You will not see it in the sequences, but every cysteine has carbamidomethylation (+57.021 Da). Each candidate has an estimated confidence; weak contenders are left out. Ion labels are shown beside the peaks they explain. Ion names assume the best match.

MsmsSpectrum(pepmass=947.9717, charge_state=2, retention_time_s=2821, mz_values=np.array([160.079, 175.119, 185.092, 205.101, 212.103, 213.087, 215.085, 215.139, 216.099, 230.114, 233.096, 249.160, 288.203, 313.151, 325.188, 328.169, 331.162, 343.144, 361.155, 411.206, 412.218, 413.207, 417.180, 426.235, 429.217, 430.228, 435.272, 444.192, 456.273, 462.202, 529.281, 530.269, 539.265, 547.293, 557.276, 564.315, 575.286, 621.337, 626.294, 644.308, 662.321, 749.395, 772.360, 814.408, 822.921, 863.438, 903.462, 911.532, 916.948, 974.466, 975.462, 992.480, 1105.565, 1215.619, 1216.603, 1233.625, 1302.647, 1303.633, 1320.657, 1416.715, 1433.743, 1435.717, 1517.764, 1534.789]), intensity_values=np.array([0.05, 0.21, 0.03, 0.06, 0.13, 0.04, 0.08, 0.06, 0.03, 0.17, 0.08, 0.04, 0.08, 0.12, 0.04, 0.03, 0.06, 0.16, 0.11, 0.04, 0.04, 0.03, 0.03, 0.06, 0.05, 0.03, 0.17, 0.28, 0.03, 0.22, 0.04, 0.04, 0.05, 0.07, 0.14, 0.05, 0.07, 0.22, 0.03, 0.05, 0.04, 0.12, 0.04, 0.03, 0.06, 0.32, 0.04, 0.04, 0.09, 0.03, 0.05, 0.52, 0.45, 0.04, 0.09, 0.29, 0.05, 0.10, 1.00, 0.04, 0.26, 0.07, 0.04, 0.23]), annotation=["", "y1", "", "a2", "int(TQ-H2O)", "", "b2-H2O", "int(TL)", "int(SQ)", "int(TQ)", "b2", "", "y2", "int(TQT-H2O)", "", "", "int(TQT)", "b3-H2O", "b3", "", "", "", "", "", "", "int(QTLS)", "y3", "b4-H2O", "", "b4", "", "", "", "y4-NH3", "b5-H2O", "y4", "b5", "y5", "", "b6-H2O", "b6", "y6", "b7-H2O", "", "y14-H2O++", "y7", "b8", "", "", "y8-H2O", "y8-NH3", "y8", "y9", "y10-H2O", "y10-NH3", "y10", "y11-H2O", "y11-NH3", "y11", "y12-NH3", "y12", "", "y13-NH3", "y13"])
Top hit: MTQTLSQLENQGEFIR (secure)
Modifications: none; Formula: C80H131N23O28S; Calculated monoisotopic mass: 1893.9255 Da; Error: +1.8 ppm; Matched intensity: 88%; Bond coverage: 14 of 15; Protein's organism: Photorhabdus laumondii; Residues the ladder does not order: M1-T2

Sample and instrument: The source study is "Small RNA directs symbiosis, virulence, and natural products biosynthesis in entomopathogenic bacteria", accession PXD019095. The analysed material came from Photorhabdus laumondii. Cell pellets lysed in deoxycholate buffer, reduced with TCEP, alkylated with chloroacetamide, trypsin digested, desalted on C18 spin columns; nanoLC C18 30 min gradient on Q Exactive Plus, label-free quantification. The enzyme used for digestion was trypsin.